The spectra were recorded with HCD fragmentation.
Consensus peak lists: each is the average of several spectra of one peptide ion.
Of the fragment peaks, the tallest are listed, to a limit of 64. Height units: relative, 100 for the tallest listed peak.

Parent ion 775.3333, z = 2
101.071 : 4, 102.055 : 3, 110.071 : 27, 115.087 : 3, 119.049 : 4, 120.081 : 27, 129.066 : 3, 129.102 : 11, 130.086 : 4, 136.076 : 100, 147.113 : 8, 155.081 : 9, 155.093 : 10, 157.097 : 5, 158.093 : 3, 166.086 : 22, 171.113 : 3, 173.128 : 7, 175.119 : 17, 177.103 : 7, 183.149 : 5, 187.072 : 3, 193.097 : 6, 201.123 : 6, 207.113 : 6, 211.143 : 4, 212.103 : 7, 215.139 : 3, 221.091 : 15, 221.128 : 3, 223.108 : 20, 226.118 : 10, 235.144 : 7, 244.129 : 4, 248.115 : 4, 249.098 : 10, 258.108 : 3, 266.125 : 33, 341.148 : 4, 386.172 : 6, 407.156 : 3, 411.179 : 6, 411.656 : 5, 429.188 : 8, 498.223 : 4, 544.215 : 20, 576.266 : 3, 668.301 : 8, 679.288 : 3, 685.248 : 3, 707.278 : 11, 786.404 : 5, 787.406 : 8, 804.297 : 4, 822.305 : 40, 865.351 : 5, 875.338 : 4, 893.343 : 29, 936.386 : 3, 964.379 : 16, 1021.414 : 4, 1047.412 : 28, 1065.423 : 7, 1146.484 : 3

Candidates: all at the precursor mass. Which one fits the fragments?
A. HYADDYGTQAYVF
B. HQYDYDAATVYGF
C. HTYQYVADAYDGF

Answer: B, HQYDYDAATVYGF. Count of matched b and y ions: 3 for A, 12 for B and 2 for C.

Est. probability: 0.99
Assigned peaks: y1 (166.086), y2 (223.108), y3 (386.172), b2 (266.125), b3 (429.188), b4 (544.215), b5 (707.278), b6 (822.305), b6^2 (411.656), b7 (893.343), b8 (964.379), b9 (1065.423), b2-H2O (248.115), b2-NH3 (249.098), b3-H2O (411.179), b6-H2O (804.297), b7-H2O (875.338), b9-H2O (1047.412), b10-H2O (1146.484), a5 (679.288), a7 (865.351), a8 (936.386), internal TV-CO (173.128), internal DA (187.072), internal YG-CO (193.097), internal TV (201.123), internal YG (221.091), internal AAT-H2O (226.118), internal AAT (244.129), internal DAA (258.108), internal QYD (407.156), imm Q (101.071), imm H (110.071), imm F (120.081), imm Y (136.076)